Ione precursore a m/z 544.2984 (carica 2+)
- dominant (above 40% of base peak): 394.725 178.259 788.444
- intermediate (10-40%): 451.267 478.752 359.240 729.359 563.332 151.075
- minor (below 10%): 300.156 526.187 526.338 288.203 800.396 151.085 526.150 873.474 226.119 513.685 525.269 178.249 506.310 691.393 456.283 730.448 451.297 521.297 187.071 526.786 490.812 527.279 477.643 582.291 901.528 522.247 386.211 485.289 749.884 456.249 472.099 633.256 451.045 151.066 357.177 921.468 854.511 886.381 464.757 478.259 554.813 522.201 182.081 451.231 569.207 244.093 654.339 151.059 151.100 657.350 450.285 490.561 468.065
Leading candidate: GELPQGFARL [99%]
Modified residues: none | Formula: C49H78N14O14 | Backbone bonds with an ion: 8 of 9 | Stretches of unproven order: G1-E2
Assignments:
ion	m/z
y2	288.20
y3	359.24
y4	506.31
y5	563.33
y6	691.39
y7	788.44
y7 2+	394.73
y8	901.53
y8 2+	451.27
b2	187.07
b3	300.16
b5	525.27
b6	582.29
b7	729.36
b8	800.40
b9 2+	478.75
y7-NH3 2+	386.21
int(PQ)	226.12
int(PQGFAR)	657.35

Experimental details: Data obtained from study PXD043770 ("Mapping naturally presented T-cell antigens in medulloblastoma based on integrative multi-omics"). The material is from Homo sapiens. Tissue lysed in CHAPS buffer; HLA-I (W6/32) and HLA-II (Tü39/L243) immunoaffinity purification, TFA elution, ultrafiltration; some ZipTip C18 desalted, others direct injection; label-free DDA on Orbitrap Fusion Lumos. Sample conditions: material: brain tumor tissue; clinical group: medulloblastoma; extract: HLA class I immunoprecipitation (W6/32). Proteolytic digestion was not part of the sample preparation. Data were collected with CID fragmentation on Orbitrap Fusion Lumos.